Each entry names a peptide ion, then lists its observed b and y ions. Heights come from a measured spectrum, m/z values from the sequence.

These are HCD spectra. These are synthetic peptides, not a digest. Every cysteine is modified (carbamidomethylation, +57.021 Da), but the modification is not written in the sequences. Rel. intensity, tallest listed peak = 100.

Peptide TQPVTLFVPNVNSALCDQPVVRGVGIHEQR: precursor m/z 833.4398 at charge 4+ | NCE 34
```text
• 175.119 → 27 (y1);
• 230.114 → 58 (b2);
• 303.178 → 29 (y2);
• 426.235 → 13 (b4);
• 640.366 → 11 (b6);
• 673.886 → 39 (y12++);
• 737.916 → 100 (y13++);
• 739.385 → 24 (y6);
• 787.435 → 9 (b7);
• 795.429 → 29 (y14++);
• 815.752 → 19 (y22+++);
• 875.444 → 71 (y15++);
• 886.503 → 8 (b8);
• 931.986 → 61 (y16++);
• 967.505 → 43 (y17++);
• 1011.021 → 51 (y18++);
• 1068.042 → 72 (y19++);
• 1117.577 → 31 (y20++);
• 1174.598 → 22 (y21++);
• 1223.124 → 100 (y22++);
• 1346.193 → 12 (y24++);
• 1474.824 → 11 (y13)
```

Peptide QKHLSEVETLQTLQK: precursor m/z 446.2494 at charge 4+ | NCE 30
```text
• 147.113 → 63 (y1);
• 257.161 → 38 (b2);
• 275.171 → 40 (y2);
• 362.193 → 5 (b6++);
• 388.255 → 32 (y3);
• 389.212 → 20 (b10+++);
• 394.220 → 11 (b3);
• 411.727 → 24 (b7++);
• 476.248 → 37 (b8++);
• 489.303 → 100 (y4);
• 507.304 → 4 (b4);
• 526.772 → 47 (b9++);
• 583.314 → 20 (b10++);
• 617.362 → 78 (y5);
• 647.344 → 9 (b11++);
• 723.378 → 11 (b6);
• 822.447 → 4 (b7);
• 951.489 → 5 (b8)
```

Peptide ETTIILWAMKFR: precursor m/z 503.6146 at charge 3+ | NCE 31
```text
• 175.119 → 7 (y1);
• 231.098 → 4 (b2);
• 291.165 → 2 (y4++);
• 322.187 → 7 (y2);
• 326.684 → 6 (y5++);
• 332.145 → 1 (b3);
• 419.723 → 54 (y6++);
• 450.282 → 11 (y3);
• 476.265 → 66 (y7++);
• 532.807 → 100 (y8++);
• 581.323 → 25 (y4);
• 589.349 → 23 (y9++);
• 594.328 → 1 (b10++);
• 639.873 → 18 (y10++);
• 652.360 → 57 (y5);
• 690.397 → 3 (y11++);
• 838.439 → 61 (y6);
• 951.523 → 26 (y7);
• 1064.607 → 10 (y8)
```

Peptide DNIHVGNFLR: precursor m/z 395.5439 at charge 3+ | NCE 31
```text
• 175.119 → 100 (y1);
• 218.139 → 12 (y3++);
• 230.077 → 14 (b2);
• 288.203 → 84 (y2);
• 421.735 → 42 (y7++);
• 435.271 → 41 (y3);
• 478.277 → 6 (y8++);
• 480.220 → 10 (b4);
• 549.314 → 18 (y4);
• 606.336 → 76 (y5);
• 636.310 → 5 (b6);
• 705.404 → 68 (y6);
• 842.463 → 7 (y7)
```

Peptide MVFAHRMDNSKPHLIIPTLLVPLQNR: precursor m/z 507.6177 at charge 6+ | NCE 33
```text
• 175.119 → 9 (y1);
• 231.116 → 11 (b2);
• 289.162 → 4 (y2);
• 314.182 → 47 (y5++);
• 417.220 → 27 (y3);
• 530.305 → 21 (y4);
• 555.610 → 6 (b14+++);
• 593.305 → 15 (b15+++);
• 627.357 → 100 (y5);
• 630.999 → 29 (b16+++);
• 663.350 → 6 (b17+++);
• 697.033 → 7 (b18+++);
• 726.426 → 5 (y6);
• 832.911 → 6 (b14++);
• 889.453 → 11 (b15++);
• 945.995 → 23 (b16++);
• 1045.045 → 5 (b18++);
• 1101.587 → 3 (b19++)
```

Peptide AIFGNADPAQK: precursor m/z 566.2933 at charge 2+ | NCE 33
```text
• 147.113 → 6 (y1);
• 185.128 → 22 (b2);
• 275.171 → 8 (y2);
• 315.166 → 3 (y6++);
• 332.197 → 1 (b3);
• 346.208 → 5 (y3);
• 372.188 → 1 (y7++);
• 389.218 → 1 (b4);
• 443.261 → 100 (y4);
• 474.233 → 4 (y9++);
• 558.288 → 12 (y5);
• 574.298 → 1 (b6);
• 629.325 → 12 (y6);
• 743.368 → 14 (y7);
• 800.390 → 41 (y8);
• 947.458 → 34 (y9)
```

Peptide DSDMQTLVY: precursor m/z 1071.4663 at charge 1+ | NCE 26
```text
• 203.066 → 3 (b2);
• 281.150 → 8 (y2);
• 318.093 → 39 (b3);
• 449.134 → 27 (b4);
• 495.281 → 5 (y4);
• 577.192 → 35 (b5);
• 623.340 → 5 (y5);
• 678.240 → 87 (b6);
• 791.324 → 100 (b7);
• 890.392 → 75 (b8)
```